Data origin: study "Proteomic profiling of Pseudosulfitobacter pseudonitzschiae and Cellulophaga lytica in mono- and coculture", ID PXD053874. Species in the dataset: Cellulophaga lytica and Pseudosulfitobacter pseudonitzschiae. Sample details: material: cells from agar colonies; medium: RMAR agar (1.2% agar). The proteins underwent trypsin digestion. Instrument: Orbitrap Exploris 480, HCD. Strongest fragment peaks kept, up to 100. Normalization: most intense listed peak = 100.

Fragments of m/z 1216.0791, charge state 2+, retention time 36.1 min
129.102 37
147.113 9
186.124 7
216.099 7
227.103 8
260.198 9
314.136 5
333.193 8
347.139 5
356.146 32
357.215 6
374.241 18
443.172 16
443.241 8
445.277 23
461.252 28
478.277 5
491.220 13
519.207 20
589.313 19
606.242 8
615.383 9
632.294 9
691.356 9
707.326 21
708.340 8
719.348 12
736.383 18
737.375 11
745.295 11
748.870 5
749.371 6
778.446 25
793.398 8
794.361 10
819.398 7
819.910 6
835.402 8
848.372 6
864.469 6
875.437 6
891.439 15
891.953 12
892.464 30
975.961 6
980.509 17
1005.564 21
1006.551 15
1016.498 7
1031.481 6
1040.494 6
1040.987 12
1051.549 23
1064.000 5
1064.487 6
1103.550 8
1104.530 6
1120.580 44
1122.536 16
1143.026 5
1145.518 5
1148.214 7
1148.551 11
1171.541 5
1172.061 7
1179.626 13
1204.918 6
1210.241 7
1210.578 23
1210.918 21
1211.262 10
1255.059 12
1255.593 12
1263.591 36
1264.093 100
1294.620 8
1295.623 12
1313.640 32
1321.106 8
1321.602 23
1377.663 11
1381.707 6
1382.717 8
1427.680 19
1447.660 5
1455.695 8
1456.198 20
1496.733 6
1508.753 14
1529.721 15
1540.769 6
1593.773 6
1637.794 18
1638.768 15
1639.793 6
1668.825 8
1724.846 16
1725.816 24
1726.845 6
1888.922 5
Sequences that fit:
* TGANFQGIGRYETIESPEEYIG [90%]
Precursor mass error: +4.0 ppm; Matched intensity: 13%; Protein: TonB-dependent receptor plug (Celly_0667, F0RBA0); Location: 243-264; Measured neutral mass: 2430.144 Da; Peptide ends: one end was not made by the enzyme; Residues whose order the peaks leave open: T1-F5, Q6-E12, T13-I14, P17-E18, Y20-G22
What each peak is: [(707.326, "y(6)"), (794.361, "y(7) +S"), (491.220, "b(5)"), (1294.620, "b(12)"), (1508.753, "b(14) +TI"), (1637.794, "b(15) +E"), (819.398, "b(15)++"), (1724.846, "b(16) +S"), (975.961, "b(18)++ +PE"), (1040.494, "b(19)++ +E"), (1148.551, "b(11)-NH3"), (1377.663, "b(13)-H2O"), (1031.481, "b(19)-H2O++"), (1040.987, "b(19)++ isotope"), (1295.623, "b(12) isotope")]